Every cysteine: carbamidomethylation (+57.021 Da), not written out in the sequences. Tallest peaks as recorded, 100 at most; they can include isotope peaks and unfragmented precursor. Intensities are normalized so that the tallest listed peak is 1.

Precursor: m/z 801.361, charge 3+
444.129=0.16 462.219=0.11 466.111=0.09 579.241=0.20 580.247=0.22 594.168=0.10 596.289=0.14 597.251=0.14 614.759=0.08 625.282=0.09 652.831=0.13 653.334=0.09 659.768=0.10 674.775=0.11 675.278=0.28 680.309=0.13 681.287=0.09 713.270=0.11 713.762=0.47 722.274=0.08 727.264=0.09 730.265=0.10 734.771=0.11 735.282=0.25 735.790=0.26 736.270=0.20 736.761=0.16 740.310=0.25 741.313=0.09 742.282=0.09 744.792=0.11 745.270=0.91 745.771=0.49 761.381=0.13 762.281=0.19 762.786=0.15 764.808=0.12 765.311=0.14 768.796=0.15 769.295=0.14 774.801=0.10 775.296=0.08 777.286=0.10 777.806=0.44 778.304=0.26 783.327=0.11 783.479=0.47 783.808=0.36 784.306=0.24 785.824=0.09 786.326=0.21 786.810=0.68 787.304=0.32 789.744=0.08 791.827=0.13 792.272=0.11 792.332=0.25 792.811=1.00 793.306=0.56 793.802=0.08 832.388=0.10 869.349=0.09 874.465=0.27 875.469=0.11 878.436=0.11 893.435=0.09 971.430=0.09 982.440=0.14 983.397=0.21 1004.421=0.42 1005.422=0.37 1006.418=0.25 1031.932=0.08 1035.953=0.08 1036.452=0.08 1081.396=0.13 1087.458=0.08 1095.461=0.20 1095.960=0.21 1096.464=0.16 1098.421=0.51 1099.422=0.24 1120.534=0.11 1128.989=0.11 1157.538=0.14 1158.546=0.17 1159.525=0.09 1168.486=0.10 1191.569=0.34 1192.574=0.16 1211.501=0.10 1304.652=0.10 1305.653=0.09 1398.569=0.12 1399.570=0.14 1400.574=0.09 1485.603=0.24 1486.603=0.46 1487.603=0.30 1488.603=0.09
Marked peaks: 462.22 = y4; 625.28 = y5 +Y; 740.31 = y6 +D; 869.35 = y7 +E; 983.40 = y8 +N; 1098.42 = y9 +D; 1211.50 = y10 +L; 764.81 = y13²⁺ +MDA; 1095.46 = y19²⁺; 761.38 = b7; 874.47 = b8 +L; 1120.53 = b10 +MD; 1191.57 = b11 +A; 1304.65 = b12 +L; 1081.40 = y9-NH3; 597.25 = y10-H2O²⁺; 741.31 = y6 iso1; 765.31 = y13²⁺ iso1; 875.47 = b8 iso1; 1095.96 = y19²⁺ iso1; 1096.46 = y19²⁺ iso2; 1099.42 = y9 iso1; 1192.57 = b11 iso1; 1305.65 = b12 iso1
Peptide call: IVQSFDALMDALDNEDYEGEK - very strong, 99%
Molecular formula: C103H156N24O40S
Theoretical neutral mass: 2401.0631 Da
Share of listed intensity explained: 21%
Backbone bonds with an ion: 11 of 20
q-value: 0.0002
Observed mass: 2401.061 Da
Residues the ladder does not order: I1-V2, Q3-A7, M9-D10, E18-K21

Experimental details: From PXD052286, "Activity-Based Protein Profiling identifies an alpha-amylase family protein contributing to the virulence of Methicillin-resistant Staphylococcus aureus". Derived from Staphylococcus aureus. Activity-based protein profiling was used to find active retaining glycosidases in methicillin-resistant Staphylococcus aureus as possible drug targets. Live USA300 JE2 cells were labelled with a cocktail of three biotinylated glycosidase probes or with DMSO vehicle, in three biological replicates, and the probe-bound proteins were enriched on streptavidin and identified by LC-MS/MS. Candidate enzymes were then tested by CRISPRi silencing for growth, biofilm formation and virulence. Live cells labelled with biotinylated probes (2 µM) or DMSO, lysed in RIPA, streptavidin enrichment, on-bead trypsin digestion, C18 cleanup; nanoLC C18 60 min gradient, Orbitrap Exploris 480 DDA Top20; Proteome Discoverer 2.5. Sample details: strain: USA300 JE2; material: cells; medium: tryptic soy agar with 100 mM MgCl2; time: 24 h growth; extract: streptavidin enrichment of probe-labelled proteins. The protease used was trypsin. These are CID spectra.